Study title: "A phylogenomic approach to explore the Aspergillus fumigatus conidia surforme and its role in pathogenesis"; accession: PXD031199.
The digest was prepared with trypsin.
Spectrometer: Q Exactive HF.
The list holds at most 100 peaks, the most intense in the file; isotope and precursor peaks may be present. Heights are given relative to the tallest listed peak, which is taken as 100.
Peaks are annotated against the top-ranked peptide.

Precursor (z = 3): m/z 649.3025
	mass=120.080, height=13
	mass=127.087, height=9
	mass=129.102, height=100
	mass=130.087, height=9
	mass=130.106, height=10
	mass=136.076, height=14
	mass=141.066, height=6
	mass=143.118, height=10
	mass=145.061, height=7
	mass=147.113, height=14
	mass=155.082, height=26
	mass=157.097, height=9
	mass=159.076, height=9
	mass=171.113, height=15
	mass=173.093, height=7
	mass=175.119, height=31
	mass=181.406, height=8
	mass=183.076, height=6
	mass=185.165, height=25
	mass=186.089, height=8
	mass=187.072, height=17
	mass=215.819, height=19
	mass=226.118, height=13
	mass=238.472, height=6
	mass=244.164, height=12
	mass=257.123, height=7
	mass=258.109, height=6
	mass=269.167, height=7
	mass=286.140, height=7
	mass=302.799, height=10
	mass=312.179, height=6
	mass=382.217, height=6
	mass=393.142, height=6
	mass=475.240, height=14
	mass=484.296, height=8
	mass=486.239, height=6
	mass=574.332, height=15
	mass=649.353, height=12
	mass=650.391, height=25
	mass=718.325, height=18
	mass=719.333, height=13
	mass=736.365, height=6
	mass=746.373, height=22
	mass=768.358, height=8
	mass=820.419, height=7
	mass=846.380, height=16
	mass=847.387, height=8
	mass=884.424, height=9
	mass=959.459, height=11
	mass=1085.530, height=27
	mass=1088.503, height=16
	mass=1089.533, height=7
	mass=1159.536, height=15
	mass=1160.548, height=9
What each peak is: [(175.119, "y1"), (718.325, "y5"), (846.380, "y6"), (1088.503, "y8"), (1159.536, "y9"), (171.113, "b2"), (136.076, "Imm-Y"), (475.240, "y3"), (719.333, "y5 13C"), (959.459, "y7"), (143.118, "a2"), (1160.548, "y9 13C"), (847.387, "y6 13C"), (257.123, "int(GAQ)"), (258.109, "int(EGA)"), (312.179, "y2")]
Match: IGSGSEGAQAELQNEYHR (99%)
Modified residues: none
Formula: C80H124N26O31
Calculated monoisotopic mass: 1944.8926 Da
Mass error: -3.5 ppm
Matched intensity: 29%
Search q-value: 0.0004
Peptide ends: one end was not made by the enzyme
Order not fixed by the main ion series: I1-G2, S3-Q9, N14-E15